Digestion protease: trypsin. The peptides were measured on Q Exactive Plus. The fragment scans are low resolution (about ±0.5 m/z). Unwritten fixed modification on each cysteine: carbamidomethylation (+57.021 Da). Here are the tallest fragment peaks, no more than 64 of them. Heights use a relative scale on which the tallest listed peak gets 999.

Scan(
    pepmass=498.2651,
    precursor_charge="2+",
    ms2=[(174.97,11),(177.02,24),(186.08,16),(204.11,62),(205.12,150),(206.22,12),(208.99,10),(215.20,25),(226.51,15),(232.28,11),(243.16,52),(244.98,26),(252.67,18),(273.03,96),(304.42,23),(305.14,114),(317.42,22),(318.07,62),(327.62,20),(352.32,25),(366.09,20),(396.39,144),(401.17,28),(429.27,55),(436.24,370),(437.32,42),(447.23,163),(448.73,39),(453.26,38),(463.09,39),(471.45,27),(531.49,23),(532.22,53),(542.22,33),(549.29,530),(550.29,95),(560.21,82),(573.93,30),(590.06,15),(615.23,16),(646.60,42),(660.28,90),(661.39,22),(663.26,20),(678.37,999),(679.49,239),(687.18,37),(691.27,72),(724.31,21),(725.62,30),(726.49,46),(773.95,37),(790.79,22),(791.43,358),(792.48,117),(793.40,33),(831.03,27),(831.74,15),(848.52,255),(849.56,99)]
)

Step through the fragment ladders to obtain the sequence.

The precursor m/z of 498.2651 at charge 2+ translates to a neutral mass of 994.516 Da.

y ladder, starting at 19.018 for water plus a proton, read from the C-terminus:
y2 204.11: +185.09 = possibly A + N, or G + K/Q
y3 305.14: +101.03 = T
y4 436.24: +131.10 = M
y5 549.29: +113.05 = L/I
y6 678.37: +129.08 = E
y7 791.43: +113.06 = L/I
y8 848.52: +57.09 = G
What is left from the last y ion to MH+: 147.00 = F

b ladder, starting at 1.007 for a proton, read from the N-terminus:
b2 205.12: +204.11 = possibly F + G, or G + M(+15.99)
b4 447.23: +242.11 = possibly E + L/I, or K/Q + N
b5 560.21: +112.98 = L/I
b6 691.27: +131.06 = M
What remains between the final b ion and the whole peptide (MH+, less water)? 286.24 = a gap, not read here

That gives FGLELMT{185.09}; these steps do not settle the rest. Read L as L or I.

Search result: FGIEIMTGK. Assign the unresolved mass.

Gap 185.09 -> GK (185.116)
Its calculated mass is 994.516 Da, and the precursor gives 994.516.

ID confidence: 99%
Peaks accounted for: a2 = 177.02, y2-H2O = 186.08, y2 = 204.11, b2 = 205.12, y3 = 305.14, y7++ = 396.39, b4-H2O = 429.27, y4 = 436.24, y4 13C = 437.32, b4 = 447.23, b5-H2O = 542.22, y5 = 549.29, y5 13C = 550.29, b5 = 560.21, y6-H2O = 660.28, y6 = 678.37, y6 13C = 679.49, b6 = 691.27, y7 = 791.43, y8 = 848.52, y8 13C = 849.56